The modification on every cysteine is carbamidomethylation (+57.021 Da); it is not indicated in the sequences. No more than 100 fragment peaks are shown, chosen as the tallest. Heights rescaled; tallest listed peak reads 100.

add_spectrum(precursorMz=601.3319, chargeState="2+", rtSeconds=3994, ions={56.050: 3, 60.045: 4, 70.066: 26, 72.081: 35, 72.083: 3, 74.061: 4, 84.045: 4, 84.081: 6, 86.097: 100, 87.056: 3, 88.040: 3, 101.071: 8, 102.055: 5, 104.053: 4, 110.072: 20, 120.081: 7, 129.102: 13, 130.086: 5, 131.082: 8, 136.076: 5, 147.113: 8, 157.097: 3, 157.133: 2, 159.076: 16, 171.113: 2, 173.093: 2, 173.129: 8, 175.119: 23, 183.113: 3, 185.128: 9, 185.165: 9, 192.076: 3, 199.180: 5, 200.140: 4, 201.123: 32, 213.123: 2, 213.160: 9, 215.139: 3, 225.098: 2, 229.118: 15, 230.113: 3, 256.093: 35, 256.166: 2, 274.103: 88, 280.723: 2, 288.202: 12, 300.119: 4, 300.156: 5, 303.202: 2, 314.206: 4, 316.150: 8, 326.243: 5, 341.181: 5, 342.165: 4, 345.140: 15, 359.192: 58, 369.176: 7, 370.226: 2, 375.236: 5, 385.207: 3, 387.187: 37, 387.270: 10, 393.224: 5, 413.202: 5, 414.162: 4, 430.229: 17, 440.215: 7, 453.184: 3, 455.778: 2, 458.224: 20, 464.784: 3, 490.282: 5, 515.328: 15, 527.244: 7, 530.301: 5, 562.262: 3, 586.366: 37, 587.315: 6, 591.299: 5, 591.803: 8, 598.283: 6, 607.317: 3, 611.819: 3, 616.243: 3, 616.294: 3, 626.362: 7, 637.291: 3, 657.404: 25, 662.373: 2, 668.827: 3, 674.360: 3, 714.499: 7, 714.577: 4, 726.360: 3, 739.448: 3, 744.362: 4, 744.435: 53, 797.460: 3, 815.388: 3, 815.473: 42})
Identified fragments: 175.119 [y1 +R], 288.202 [y2 +L], 387.270 [y3 +V], 515.328 [y4 +Q], 586.366 [y5 +A], 657.404 [y6 +A], 744.435 [y7 +S], 815.473 [y8 +A], 464.784 [y9^2+ +I], 159.076 [b2 +AS], 274.103 [b3 +D], 387.187 [b4 +I], 458.224 [b5 +A], 616.294 [b7 +SA], 815.388 [b9 +AQ], 797.460 [y8-H2O], 455.778 [y9-H2O^2+], 256.093 [b3-H2O], 369.176 [b4-H2O], 440.215 [b5-H2O], 527.244 [b6-H2O], 598.283 [b7-H2O], 131.082 [a2], 359.192 [a4], 430.229 [a5], 157.133 [int(IA-CO)], 185.128 [int(IA)], 185.165 [int(VL-CO)], 201.123 [int(DI-CO)], 213.160 [int(VL)], 229.118 [int(DI)], 230.113 [int(ASA)], 300.156 [int(DIA)], 316.150 [int(SDI)], 60.045 [imm. S], 72.081 [imm. V], 84.045 [imm. Q-NH3], 86.097 [imm. L/I], 88.040 [imm. D], 101.071 [imm. Q]
Ranking:
1. ASDIASAAQVLR (0.99)
Modifications: none | Molecular formula: C50H88N16O18 | Precursor mass error: +2.5 ppm | Bonds covered: 10 of 11 | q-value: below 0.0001 | Protein match: Homoaconitase, mitochondrial (CNAG_02565, J9VIU5) | Residues: 367-378 | Species: Cryptococcus neoformans | Measured neutral mass: 1200.649 Da | Order not shown by the fragments: A1-S2

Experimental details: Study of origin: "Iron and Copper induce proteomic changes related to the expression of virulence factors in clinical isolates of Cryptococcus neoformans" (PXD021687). Origin (species): Cryptococcus neoformans VNI. Experimental condition: strain: clinical isolate 2807 (VNI); material: cytoplasmic protein extract of yeast cells; medium: minimal medium. The proteins had been digested by trypsin. Instrument of acquisition: Q Exactive HF.